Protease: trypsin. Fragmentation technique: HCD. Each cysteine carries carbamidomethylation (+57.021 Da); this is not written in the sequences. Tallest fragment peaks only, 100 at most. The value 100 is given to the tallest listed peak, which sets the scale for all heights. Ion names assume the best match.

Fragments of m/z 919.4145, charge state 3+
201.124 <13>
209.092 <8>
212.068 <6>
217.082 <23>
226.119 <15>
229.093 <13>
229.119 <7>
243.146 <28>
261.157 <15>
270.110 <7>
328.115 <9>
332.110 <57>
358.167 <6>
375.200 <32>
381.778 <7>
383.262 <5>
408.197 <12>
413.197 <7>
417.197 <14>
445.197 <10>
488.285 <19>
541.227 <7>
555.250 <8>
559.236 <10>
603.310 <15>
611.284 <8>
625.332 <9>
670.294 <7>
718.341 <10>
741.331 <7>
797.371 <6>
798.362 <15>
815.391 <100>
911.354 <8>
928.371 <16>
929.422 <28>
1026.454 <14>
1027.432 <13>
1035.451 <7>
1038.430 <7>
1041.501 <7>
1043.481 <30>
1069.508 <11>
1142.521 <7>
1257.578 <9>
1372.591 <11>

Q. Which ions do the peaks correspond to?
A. y2 +NK at 261.157, y3 +N at 375.200, y4 +I at 488.285, y5 +D at 603.310, y6 +D at 718.341, y7 +P at 815.391, y7 2+ at 408.197, y8 +N at 929.422, y9 +N at 1043.481, y10 +V at 1142.521, y11 +D at 1257.578, y12 +D at 1372.591, y19 2+ at 1035.451, b2 +SE at 217.082, b3 +D at 332.110, b4 +I at 445.197, b5 +N at 559.236, b10 at 1069.508, y2-H2O at 243.146, y3-NH3 at 358.167, y7-H2O at 797.371, y7-NH3 at 798.362, y9-NH3 at 1026.454, b5-H2O at 541.227, b6-NH3 at 670.294, b14-H2O 2+ at 741.331, a4 at 417.197, internal DI-CO at 201.124, internal NN at 229.093, internal DI at 229.119, internal PGD at 270.110, internal PDD at 328.115

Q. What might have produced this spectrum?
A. {"SEDINKPGDINNSDDVNNPDDINNK": 0.99}

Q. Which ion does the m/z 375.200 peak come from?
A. That peak, m/z 375.200, is y3: the last 3 residues (NNK), charge 1+.